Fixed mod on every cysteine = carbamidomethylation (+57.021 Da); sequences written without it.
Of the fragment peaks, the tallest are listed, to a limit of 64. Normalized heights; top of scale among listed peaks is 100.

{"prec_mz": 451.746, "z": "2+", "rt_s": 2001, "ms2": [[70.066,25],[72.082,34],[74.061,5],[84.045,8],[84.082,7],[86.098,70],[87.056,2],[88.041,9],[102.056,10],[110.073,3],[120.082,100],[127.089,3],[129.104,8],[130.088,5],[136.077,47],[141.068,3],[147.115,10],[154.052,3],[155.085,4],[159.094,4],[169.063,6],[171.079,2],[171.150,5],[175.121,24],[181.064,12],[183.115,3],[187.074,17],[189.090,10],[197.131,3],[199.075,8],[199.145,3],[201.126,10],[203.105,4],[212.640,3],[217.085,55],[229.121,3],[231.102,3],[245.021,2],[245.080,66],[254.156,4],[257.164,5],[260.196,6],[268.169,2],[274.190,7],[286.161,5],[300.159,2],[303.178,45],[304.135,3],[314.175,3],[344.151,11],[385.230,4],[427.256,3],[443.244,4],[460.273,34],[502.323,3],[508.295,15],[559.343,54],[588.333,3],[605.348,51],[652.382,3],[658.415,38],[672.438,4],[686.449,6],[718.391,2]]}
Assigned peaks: {"immonium V": 72.082, "immonium E-H2O": 84.045, "a1": 88.041, "immonium E": 102.056, "immonium W": 159.094, "y1": 175.121, "a2": 217.085, "b2": 245.080, "y2-NH3": 257.164, "y2": 274.190, "b3": 344.151, "y6-H2O²⁺": 385.230, "y3-NH3": 443.244, "y3": 460.273, "y4": 559.343, "y5": 658.415}
Best candidate: DEVVWVR (prob. 0.98)
Modified residues: none
Elemental formula: C41H63N11O12
Calculated monoisotopic mass: 901.4658 Da
Cleavages seen: 5 of 6
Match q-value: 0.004
Source protein: Aspartate--tRNA ligase, cytoplasmic (DARS1, P14868)
Residues: 57-63
Organism: Homo sapiens
Peptide ends: one end was not made by the enzyme
Residues the ladder does not order: D1-E2

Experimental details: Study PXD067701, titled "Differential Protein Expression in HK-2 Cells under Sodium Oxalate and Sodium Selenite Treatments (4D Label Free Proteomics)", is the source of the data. The material is from Homo sapiens. Digestion was done with trypsin. How were the spectra acquired? On Q Exactive, using HCD.